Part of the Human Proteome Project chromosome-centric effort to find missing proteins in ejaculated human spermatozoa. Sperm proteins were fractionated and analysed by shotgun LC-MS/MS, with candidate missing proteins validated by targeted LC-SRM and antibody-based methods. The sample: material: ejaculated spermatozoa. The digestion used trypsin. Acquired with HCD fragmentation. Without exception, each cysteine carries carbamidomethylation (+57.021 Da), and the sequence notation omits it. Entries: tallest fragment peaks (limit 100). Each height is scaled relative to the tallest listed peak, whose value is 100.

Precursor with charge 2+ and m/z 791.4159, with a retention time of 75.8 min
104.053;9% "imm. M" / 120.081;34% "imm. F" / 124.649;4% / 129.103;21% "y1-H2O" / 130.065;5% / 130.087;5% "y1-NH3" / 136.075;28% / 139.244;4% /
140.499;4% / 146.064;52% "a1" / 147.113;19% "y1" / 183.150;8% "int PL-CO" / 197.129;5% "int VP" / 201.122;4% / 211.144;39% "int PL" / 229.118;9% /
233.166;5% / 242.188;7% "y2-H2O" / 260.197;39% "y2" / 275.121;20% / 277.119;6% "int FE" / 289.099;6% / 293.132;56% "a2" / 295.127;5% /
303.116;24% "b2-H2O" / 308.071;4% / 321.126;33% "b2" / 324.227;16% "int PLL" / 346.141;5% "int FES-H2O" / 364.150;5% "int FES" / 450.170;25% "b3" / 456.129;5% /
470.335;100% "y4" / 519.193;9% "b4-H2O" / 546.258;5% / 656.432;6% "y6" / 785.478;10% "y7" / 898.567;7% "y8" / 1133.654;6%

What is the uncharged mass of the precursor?
In daltons, 1580.817, from (m/z − 1.00728) × 2.

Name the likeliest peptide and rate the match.
[Acetyl]-MFESFIESVPLLK
Confidence in the match: confident, 99%
Runners-up: none